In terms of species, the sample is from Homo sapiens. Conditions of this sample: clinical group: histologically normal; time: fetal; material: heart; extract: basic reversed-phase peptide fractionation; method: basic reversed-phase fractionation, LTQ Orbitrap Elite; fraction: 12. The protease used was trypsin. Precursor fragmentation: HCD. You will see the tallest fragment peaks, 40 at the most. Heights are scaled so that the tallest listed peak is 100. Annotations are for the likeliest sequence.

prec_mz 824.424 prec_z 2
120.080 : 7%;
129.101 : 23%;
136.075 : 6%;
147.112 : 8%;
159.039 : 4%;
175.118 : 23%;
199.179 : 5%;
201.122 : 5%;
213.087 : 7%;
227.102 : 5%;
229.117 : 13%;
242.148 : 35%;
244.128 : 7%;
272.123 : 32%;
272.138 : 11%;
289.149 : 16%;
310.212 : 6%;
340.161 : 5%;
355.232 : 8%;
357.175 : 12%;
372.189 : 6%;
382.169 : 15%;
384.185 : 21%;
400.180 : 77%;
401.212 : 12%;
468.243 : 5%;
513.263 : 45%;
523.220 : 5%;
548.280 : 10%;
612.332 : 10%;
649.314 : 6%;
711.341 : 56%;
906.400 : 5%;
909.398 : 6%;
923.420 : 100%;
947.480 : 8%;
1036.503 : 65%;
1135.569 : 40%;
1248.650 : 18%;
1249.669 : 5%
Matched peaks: imm(F) 120.08, imm(Y) 136.08, b1 159.04, y1 175.12, int(PD) 213.09, int(PE) 227.10, int(LQ) 242.15, a2 244.13, b2 272.12, int(VLP) 310.21, int(LQL) 355.23, a3 372.19, b3-H2O 382.17, y3-NH3 384.19, b3 400.18, y3 401.21, b4 513.26, y4 548.28, b5 612.33, y5 711.34, y7-NH3 906.40, y7 923.42, y8 1036.50, y9 1135.57, y10 1248.65
Matches:
- (carb)-DLQLVLPDYFPER, probability 99%
PTMs: carbamylation on the N-terminus; Chemical formula: C76H114N18O23; Calculated mass: 1646.8304 Da; Bond coverage: 10 of 12; From protein: BTB/POZ domain-containing protein KCTD12 (KCTD12, Q96CX2); Neutral mass: 1646.833 Da; Order taken from the database: P7-D8, P11-E12